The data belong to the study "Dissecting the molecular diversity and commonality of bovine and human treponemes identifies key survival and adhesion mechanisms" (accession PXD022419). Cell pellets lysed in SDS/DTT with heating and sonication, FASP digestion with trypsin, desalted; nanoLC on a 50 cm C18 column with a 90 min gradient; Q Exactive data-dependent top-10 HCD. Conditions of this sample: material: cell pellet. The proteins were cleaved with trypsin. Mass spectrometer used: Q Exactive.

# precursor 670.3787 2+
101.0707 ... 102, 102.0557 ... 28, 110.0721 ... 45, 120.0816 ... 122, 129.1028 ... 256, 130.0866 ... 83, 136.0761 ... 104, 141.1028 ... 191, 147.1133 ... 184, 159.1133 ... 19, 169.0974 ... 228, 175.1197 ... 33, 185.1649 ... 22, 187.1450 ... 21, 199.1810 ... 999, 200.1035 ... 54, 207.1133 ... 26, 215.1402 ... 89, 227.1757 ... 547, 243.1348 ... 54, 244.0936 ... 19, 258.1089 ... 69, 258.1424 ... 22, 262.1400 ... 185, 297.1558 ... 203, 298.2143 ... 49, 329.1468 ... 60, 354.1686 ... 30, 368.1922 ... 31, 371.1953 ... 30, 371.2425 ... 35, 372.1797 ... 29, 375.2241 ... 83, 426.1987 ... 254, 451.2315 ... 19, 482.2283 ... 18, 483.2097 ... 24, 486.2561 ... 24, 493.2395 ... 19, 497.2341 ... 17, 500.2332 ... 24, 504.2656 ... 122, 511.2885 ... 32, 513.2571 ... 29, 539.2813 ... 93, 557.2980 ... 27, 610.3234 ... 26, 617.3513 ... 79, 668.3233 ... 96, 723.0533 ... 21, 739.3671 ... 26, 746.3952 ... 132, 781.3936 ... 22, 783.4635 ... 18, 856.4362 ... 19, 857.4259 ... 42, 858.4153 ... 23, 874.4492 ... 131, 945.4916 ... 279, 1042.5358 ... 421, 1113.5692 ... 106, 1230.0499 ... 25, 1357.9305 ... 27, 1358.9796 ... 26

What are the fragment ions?
147.1133 y1+
262.1400 y2+
375.2241 y3+
504.2656 y4+
617.3513 y5+
746.3952 y6+
874.4492 y7+
945.4916 y8+
1042.5358 y9+
1113.5692 y10+
557.2980 y10++
227.1757 b2+
298.2143 b3+
129.1028 y1-H2O+
130.0866 y1-NH3+
486.2561 y4-H2O+
856.4362 y7-H2O+
857.4259 y7-NH3+
513.2571 y9-NH3++
199.1810 a2+
141.1028 internal AP-CO
169.0974 internal AP
200.1035 internal AQ
215.1402 internal EI-CO
243.1348 internal EI
258.1089 internal QE
297.1558 internal PAQ
329.1468 internal AQE
354.1686 internal EIE-H2O
368.1922 internal APAQ
371.1953 internal QEI
372.1797 internal EIE
426.1987 internal PAQE
500.2332 internal QEIE
539.2813 internal PAQEI
668.3233 internal PAQEIE
101.0707 immonium Q
102.0557 immonium E

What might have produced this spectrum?
LIAPAQEIEIDK
Confidence in the match: 0.99

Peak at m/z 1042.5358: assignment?
At m/z 1042.5358: y9+, corresponding to the last 9 residues (PAQEIEIDK), charge 1+.

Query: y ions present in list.
y1, y2, y3, y4, y5, y6, y7, y8, y9 and y10.

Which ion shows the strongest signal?
The signal at m/z 199.1810 corresponds to a2+, namely the first 2 residues (LI), charge 1+, minus CO.

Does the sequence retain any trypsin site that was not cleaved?
There are none.